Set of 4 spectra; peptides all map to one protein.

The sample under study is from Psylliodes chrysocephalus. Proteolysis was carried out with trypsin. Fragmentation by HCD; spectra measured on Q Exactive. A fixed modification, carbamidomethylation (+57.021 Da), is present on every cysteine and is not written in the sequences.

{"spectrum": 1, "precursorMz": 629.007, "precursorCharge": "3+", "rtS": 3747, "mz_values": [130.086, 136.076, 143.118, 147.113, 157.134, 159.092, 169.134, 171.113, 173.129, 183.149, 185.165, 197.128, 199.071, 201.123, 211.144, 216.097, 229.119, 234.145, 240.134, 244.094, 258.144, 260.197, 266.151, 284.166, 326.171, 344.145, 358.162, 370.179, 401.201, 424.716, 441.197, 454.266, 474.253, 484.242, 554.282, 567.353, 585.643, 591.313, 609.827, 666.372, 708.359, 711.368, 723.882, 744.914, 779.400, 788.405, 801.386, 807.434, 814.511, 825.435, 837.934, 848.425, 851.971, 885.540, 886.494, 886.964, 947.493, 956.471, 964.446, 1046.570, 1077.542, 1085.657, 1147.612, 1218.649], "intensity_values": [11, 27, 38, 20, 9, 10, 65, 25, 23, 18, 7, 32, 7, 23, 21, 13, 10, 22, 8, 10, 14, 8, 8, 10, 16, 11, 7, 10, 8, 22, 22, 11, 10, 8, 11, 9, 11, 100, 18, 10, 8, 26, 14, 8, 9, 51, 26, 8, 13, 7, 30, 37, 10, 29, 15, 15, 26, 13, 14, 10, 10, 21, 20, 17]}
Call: IPVEDIATVVHNLSYSK 0.99
Matched peaks: 130.086 is y1-NH3, 136.076 is Imm-Y, 147.113 is y1, 183.149 is a2, 211.144 is b2, 234.145 is y2, 326.171 is internal PVE, 344.145 is internal VED, 358.162 is internal EDI, 401.201 is internal DIAT, 424.716 is y7^2+, 441.197 is internal PVED, 474.253 is y8^2+, 484.242 is y4, 554.282 is b5, 591.313 is y16^3+, 609.827 is y11^2+, 666.372 is y12^2+, 711.368 is y6, 723.882 is y13^2+, 744.914 is b14^2+, 779.400 is y14-H2O^2+, 788.405 is y14^2+, 837.934 is y15^2+, 848.425 is y7, 947.493 is y8, 1046.570 is y9, 1147.612 is y10, 1218.649 is y11

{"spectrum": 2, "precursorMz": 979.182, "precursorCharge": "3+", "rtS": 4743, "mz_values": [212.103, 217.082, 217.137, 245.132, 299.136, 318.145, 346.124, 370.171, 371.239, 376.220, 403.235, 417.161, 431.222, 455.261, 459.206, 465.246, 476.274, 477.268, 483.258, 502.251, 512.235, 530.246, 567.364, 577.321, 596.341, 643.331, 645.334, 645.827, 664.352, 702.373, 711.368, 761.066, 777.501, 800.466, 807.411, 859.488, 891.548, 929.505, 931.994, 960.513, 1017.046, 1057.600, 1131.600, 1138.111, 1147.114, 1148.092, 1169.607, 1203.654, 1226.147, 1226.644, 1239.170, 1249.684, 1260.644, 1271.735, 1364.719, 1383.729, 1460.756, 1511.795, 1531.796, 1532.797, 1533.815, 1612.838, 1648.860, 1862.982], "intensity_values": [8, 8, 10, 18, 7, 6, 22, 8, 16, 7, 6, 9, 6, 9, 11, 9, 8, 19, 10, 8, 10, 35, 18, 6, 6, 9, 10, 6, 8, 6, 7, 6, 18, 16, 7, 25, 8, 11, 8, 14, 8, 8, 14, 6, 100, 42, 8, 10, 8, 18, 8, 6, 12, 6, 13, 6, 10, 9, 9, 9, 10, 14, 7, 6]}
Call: TDEIAIPYGITIDFDTLKEPNTVTLR 0.99
Matched peaks: 212.103 is internal PN, 217.082 is b2, 318.145 is internal PYG, 346.124 is b3, 371.239 is y3-H2O, 459.206 is b4, 502.251 is a5, 512.235 is b5-H2O, 530.246 is b5, 643.331 is b6, 800.466 is y7, 929.505 is y8, 931.994 is y16^2+, 1017.046 is y18^2+, 1057.600 is y9, 1138.111 is y20-H2O^2+, 1147.114 is y20^2+, 1203.654 is y21^2+, 1239.170 is y22^2+, 1271.735 is y11, 1533.815 is y13, 1648.860 is y14, 1862.982 is y16

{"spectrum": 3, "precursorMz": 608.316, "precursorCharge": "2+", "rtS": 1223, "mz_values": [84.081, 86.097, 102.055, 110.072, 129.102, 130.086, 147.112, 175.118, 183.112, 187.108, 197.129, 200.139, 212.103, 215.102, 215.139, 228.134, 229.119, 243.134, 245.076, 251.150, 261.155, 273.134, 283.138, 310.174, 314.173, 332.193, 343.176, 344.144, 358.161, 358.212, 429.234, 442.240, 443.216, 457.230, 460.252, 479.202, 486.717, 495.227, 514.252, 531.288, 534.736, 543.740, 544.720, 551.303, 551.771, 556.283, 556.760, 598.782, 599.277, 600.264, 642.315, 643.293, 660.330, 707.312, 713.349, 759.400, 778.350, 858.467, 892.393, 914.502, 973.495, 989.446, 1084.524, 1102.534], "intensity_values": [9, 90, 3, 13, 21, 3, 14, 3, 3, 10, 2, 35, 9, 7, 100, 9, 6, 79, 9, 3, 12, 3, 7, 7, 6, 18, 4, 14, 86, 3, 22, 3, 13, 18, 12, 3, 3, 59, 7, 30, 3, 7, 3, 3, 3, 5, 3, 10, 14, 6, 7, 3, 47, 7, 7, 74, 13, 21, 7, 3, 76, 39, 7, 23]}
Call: IEDVVEAQANK 0.99
Matched peaks: 84.081 is Imm-K-NH3, 86.097 is Imm-L/I, 102.055 is Imm-E, 129.102 is y1-H2O, 130.086 is y1-NH3, 147.112 is y1, 187.108 is internal DV-CO, 215.102 is internal DV, 215.139 is a2, 229.119 is internal VE, 243.134 is b2, 245.076 is internal ED, 261.155 is y2, 314.173 is internal DVV, 332.193 is y3, 344.144 is internal EDV, 358.161 is b3, 429.234 is a4, 442.240 is y4-H2O, 443.216 is internal EDVV, 457.230 is b4, 460.252 is y4, 531.288 is y5, 551.771 is y10^2+, 642.315 is y6-H2O, 660.330 is y6, 759.400 is y7, 858.467 is y8, 973.495 is y9, 1084.524 is y10-H2O, 1102.534 is y10

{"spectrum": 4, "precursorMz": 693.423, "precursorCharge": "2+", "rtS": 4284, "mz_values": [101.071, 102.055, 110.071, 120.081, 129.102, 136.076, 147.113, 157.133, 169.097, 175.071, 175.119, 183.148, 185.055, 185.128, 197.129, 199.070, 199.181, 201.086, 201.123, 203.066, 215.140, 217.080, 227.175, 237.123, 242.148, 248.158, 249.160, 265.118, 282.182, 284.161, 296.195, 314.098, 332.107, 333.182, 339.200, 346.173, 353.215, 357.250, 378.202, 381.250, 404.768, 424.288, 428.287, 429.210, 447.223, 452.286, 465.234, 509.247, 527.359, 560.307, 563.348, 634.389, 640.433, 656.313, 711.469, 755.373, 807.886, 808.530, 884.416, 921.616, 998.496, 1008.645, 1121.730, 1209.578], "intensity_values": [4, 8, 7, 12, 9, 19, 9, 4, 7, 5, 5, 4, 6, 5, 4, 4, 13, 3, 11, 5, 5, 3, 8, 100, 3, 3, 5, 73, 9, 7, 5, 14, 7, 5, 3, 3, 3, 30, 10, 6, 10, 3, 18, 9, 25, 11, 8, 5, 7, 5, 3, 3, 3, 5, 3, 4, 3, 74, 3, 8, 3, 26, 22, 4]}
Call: TYLSLPAIVAPLK 0.99
Matched peaks: 129.102 is y1-H2O, 136.076 is Imm-Y, 147.113 is y1, 157.133 is internal AI-CO, 169.097 is internal PA, 185.128 is internal AI, 201.123 is internal LS, 237.123 is a2, 265.118 is b2, 282.182 is internal LPA, 357.250 is y3, 378.202 is b3, 381.250 is internal PAIV, 404.768 is y8^2+, 428.287 is y4, 447.223 is b4-H2O, 452.286 is internal PAIVA, 465.234 is b4, 527.359 is y5, 560.307 is b5-H2O, 634.389 is y12-NH3^2+, 640.433 is y6, 808.530 is y8, 921.616 is y9, 1008.645 is y10, 1121.730 is y11

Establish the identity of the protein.
Glycine--tRNA ligase (PSYICH_LOCUS5758, A0A9P0CVW5).

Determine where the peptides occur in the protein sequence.
IEDVVEAQANK (496-506), TYLSLPAIVAPLK (608-620), TDEIAIPYGITIDFDTLKEPNTVTLR (666-691), IPVEDIATVVHNLSYSK (701-717).

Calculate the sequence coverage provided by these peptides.
9% of the sequence (67 out of 738 residues).